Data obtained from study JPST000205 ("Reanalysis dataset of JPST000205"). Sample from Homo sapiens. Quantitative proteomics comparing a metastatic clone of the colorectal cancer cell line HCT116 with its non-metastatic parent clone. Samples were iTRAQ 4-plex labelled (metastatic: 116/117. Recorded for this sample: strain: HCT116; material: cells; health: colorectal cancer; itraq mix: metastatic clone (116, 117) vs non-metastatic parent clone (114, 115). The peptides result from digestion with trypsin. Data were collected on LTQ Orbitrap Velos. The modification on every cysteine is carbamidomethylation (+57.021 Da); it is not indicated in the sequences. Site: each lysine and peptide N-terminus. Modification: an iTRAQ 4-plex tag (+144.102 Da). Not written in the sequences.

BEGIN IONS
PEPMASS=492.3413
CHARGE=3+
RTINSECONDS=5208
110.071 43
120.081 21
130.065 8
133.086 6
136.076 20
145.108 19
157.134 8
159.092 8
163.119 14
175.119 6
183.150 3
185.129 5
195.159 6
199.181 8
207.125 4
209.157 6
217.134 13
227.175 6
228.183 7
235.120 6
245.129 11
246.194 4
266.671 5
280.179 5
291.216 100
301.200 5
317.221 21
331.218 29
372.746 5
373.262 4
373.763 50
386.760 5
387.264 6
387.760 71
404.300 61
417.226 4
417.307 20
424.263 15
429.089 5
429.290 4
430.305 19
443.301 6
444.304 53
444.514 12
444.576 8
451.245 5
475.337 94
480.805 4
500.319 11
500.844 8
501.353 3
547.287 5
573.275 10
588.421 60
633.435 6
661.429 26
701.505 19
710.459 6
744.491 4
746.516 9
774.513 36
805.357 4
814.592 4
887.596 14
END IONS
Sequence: KPFLLLAIK, confident, 99%
Mods: only the fixed ones; Formula: C65[13C]9H127N14[15N]3O13; Calculated mass: 1474.0012 Da; Intensity explained: 66%; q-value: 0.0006; Source protein: N-acetyllactosaminide beta-1,3-N-acetylglucosaminyltransferase 2 (B3GNT2, Q9NY97); Taxon: Homo sapiens; Observed mass: 1474.002 Da
Assignments:
y1 291.216
y2 404.300
y3 475.337
y4 588.421
y5 701.505
y6 814.592
b1 417.307
b1(2+) 209.157
b3 661.429
b3(2+) 331.218
b4 774.513
b4(2+) 387.760
b5 887.596
b5(2+) 444.304
b6(2+) 500.844
a3 633.435
a4 746.516
int LA-28 157.134
int LA 185.129
int LL-28 199.181
int PF-28 217.134
int LL 227.175
int PF 245.129
imm F 120.081
intact tag 145.108
b6(2+) 13C 501.353